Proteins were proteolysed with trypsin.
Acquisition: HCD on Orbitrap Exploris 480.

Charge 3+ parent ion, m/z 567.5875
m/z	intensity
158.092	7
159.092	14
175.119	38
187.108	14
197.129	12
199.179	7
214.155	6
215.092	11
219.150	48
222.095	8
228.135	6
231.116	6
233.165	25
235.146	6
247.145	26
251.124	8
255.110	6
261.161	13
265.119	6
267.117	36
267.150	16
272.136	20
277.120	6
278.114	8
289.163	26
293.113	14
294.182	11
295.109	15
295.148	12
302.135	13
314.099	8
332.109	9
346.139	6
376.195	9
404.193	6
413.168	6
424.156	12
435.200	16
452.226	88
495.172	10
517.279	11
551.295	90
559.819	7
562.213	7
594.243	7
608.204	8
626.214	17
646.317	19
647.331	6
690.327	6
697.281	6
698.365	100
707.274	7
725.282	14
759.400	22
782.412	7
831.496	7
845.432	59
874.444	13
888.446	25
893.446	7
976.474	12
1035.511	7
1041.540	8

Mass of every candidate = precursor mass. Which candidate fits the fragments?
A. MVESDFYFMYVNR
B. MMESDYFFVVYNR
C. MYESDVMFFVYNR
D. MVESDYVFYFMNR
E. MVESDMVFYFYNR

The answer is C.

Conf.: confident, 99%
Labelled peaks: 175.119 [y1+] | 289.163 [y2+] | 452.226 [y3+] | 551.295 [y4+] | 698.365 [y5+] | 845.432 [y6+] | 976.474 [y7+] | 295.109 [b2+] | 424.156 [b3+] | 626.214 [b5+] | 725.282 [b6+] | 158.092 [y1-NH3+] | 272.136 [y2-NH3+] | 435.200 [y3-NH3+] | 608.204 [b5-H2O+] | 707.274 [b6-H2O+] | 267.117 [a2+] | 219.150 [int(FV-CO)] | 231.116 [int(VM)] | 247.145 [int(FV)] | 265.119 [int(YE-CO)] | 278.114 [int(YN)] | 293.113 [int(YE)] | 302.135 [int(SDV)] | 314.099 [int(ESD-H2O)] | 332.109 [int(ESD)] | 495.172 [int(YESD)]